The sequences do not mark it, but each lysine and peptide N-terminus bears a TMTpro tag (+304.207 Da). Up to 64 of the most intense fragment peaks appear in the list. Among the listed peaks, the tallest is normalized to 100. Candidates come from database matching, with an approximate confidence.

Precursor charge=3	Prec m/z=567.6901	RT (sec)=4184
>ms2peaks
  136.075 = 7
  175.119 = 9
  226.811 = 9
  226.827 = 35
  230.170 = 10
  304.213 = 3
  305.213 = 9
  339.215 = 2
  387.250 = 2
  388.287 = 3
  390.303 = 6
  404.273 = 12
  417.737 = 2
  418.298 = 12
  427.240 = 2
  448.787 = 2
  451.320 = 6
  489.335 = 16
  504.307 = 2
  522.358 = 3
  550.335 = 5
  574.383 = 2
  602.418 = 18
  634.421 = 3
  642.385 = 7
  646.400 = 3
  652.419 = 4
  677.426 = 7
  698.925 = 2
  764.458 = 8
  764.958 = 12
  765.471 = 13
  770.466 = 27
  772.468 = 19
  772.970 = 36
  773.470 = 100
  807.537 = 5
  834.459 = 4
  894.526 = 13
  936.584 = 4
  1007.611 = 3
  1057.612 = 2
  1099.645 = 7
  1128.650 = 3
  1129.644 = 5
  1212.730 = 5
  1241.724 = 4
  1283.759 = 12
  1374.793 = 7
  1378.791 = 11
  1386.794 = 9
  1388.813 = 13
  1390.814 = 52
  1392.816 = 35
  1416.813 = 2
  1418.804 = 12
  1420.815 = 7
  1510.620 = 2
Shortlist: {"IALYELSKR": "very strong, 99%"}
Precursor mass error: +0.2 ppm | Intensity explained: 25% | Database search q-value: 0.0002 | Measured neutral mass: 1700.048 Da
What each peak is: 602.418 [b3], 489.335 [b2], 894.526 [b5], 404.273 [y4++], 418.298 [b1], 1283.759 [y8], 305.213 [whole tag], 175.119 [y1], 136.075 [imm(Y)], 1099.645 [y6], 677.426 [y3-NH3], 642.385 [y8++], 390.303 [a1], 1212.730 [y7], 807.537 [y4], 936.584 [y5], 1007.611 [b6], 304.213 [y2++], 339.215 [y3-NH3++]

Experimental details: Proteolytic enzyme: trypsin. Recorded on Orbitrap Fusion Lumos.